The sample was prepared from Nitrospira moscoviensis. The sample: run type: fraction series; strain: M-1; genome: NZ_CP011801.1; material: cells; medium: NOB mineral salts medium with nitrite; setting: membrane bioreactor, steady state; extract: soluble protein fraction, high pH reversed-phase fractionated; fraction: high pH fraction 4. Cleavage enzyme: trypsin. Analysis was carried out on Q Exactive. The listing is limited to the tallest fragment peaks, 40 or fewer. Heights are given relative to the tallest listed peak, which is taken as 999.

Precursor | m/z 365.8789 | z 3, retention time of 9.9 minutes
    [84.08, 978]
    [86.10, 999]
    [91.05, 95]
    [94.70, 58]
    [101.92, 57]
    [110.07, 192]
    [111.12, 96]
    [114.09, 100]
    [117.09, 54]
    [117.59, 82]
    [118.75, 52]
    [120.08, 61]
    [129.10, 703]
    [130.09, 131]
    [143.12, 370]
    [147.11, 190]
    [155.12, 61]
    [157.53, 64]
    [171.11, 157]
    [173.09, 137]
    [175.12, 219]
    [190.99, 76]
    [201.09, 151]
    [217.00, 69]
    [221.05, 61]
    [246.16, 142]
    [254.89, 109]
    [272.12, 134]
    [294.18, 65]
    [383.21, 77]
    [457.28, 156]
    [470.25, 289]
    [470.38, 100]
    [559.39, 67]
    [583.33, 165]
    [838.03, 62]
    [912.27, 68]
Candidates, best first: {"KAEALISHAR": 0.99}
Chemical formula: C47H82N16O14 | Calculated mass: 1094.6196 Da | Error: -4.3 ppm | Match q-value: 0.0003 | Protein: Putative RNA-metabolising metallo-beta-lactamase (NITMOv2_0242, A0A0K2G6T0) | Position in protein: 229-238 | Taxon: Nitrospira moscoviensis | Residues whose order the peaks leave open: K1-L5
Peak identities: 175.12 y1; 246.16 y2; 383.21 y3; 470.25 y4; 583.33 y5; 272.12 int. AEA; 84.08 Imm-K-NH3; 86.10 Imm-L/I; 110.07 Imm-H